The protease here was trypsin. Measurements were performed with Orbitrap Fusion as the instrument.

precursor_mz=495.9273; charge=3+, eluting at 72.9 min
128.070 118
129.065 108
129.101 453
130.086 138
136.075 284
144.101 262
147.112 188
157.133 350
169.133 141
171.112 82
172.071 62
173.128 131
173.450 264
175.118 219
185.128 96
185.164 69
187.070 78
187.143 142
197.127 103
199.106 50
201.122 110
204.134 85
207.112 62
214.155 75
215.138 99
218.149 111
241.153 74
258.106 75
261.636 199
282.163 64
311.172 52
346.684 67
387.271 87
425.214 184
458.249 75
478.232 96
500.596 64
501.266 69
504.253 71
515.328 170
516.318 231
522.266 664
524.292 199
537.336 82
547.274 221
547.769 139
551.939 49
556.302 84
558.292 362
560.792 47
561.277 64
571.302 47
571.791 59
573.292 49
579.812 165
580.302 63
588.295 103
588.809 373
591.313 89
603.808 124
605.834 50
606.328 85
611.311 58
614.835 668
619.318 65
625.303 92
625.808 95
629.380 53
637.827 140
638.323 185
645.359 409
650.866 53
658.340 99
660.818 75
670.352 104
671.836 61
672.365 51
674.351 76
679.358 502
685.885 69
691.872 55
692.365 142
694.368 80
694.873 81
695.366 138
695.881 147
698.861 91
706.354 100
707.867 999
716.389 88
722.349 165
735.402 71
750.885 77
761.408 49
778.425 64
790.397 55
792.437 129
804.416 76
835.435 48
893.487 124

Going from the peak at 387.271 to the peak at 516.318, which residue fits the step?
The peaks are 129.047 apart, matching glutamate (E) with residue mass 129.043.

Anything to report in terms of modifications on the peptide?
No reportable modification.

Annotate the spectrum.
[(175.118, "y1 +R"), (387.271, "y3 +LV"), (516.318, "y4 +E"), (645.359, "y5 +E"), (716.389, "y6 +A"), (501.266, "y8 2+ +RE"), (558.292, "y9 2+ +N"), (614.835, "y10 2+ +L"), (679.358, "y11 2+ +E"), (707.867, "y12 2+ +G"), (129.065, "b2 +AG"), (258.106, "b3 +E"), (605.834, "y10-H2O 2+"), (606.328, "y10-NH3 2+"), (670.352, "y11-H2O 2+"), (698.861, "y12-H2O 2+")]

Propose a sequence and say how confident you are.
1. AGELNREAEELVR, probability 0.99

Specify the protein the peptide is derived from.
Cyclodeaminase/cyclohydrolase domain-containing protein (CLOSTASPAR_04850, C0D6F3, [Clostridium] asparagiforme), residues 45 to 57.

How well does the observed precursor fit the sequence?
With a calculated m/z of 495.9267, the error comes to +1.2 ppm.